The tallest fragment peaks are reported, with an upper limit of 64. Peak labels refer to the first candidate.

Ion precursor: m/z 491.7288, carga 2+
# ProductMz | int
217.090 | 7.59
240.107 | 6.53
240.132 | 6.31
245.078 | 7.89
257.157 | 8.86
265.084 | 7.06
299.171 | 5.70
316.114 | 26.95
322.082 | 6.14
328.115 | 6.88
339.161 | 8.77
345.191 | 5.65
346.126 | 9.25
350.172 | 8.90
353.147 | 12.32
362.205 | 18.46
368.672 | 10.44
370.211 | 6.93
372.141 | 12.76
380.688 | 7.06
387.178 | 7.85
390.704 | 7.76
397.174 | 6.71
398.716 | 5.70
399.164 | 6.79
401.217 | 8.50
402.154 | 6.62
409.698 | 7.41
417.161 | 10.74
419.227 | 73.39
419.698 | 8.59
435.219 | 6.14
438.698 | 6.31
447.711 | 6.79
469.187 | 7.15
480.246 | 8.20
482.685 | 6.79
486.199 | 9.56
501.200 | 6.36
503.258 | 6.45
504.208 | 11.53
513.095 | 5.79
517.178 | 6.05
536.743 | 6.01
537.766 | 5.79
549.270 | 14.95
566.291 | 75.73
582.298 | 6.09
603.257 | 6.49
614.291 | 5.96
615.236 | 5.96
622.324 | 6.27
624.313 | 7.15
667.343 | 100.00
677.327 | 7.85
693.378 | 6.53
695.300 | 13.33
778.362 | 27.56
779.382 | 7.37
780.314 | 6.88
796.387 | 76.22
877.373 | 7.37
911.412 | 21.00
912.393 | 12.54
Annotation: y3 362.205; y4 419.227; y5 566.291; y6 667.343; y7 796.387; y8 911.412; b3 316.114; b4 417.161; y4-H2O 401.217; y5-NH3 549.270; internal DE 245.078; internal DET-H2O 328.115; internal DET 346.126
Proposed peptide: ADETFGSQK (prob. 99%)
Mods: none; Precursor mass error: +2.8 ppm; Explained intensity: 53%; Backbone bonds with an ion: 6 of 8; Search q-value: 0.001; Taxon: Chaetomium globosum; Measured neutral mass: 981.443 Da

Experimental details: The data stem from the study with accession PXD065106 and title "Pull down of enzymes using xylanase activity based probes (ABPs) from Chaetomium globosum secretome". The sample was obtained from Chaetomium globosum. Sample conditions: material: secretome; medium: Mandels medium with 10 g/L arabinoxylan; extract: streptavidin bead pull-down, tryptic digest. The proteins underwent trypsin digestion. Which instrument? timsTOF HT.